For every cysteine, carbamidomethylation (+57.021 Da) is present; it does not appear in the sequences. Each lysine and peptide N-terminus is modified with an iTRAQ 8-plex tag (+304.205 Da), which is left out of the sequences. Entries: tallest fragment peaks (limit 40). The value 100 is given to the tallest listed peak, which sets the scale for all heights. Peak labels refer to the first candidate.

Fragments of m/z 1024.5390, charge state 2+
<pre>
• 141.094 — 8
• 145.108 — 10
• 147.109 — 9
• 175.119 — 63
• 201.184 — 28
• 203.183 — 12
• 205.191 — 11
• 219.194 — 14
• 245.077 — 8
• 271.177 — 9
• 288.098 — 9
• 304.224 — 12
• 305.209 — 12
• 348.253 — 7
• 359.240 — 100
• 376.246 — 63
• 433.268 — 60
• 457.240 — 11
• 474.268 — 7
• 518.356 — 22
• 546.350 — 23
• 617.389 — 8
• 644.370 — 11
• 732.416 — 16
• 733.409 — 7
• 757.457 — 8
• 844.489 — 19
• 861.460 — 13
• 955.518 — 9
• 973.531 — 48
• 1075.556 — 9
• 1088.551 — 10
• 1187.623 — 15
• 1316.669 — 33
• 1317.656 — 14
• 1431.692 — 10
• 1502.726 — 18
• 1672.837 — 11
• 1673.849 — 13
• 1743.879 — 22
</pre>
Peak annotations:
175.119  y(1)
359.240  y(3)
474.268  y(4)
644.370  y(6)
757.457  y(7)
844.489  y(8)
973.531  y(9)
1088.551  y(10)
1187.623  y(11)
1316.669  y(12)
1431.692  y(13)
1502.726  y(14)
1672.837  y(16)
376.246  b(1)
433.268  b(2)
546.350  b(3)
617.389  b(4)
732.416  b(5)
861.460  b(6)
1075.556  b(8)
271.177  y(2)-NH3
457.240  y(4)-NH3
955.518  y(9)-H2O
348.253  a(1)
518.356  a(3)
245.077  int DE
1673.849  y(16) isotope
Proposed peptide: AGIADEVDESIGIDAIR
Assignment confidence: high, 99%
Other candidates: none found
PTMs: only the fixed ones; Elemental formula: C80[13C]7H146N23[15N]O32; Calculated monoisotopic mass: 2047.0740 Da; Share of listed intensity explained: 79%; Bonds covered: 14 of 16; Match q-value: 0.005; From protein: Uncharacterized protein (PTTT1_LOCUS18313, A0A8J9T419); Residues: 23-39; Specificity: one end was not made by the enzyme; Residues the ladder does not order: G12-I13, A15-I16

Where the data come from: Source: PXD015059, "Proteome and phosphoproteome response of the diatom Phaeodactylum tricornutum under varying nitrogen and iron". The analysed material came from Phaeodactylum tricornutum. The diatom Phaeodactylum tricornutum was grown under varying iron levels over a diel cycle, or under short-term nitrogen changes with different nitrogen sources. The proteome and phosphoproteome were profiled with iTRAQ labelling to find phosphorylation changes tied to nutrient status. Experimental condition: material: cells. The digestion used trypsin. Measurements were performed with LTQ Orbitrap Velos as the instrument.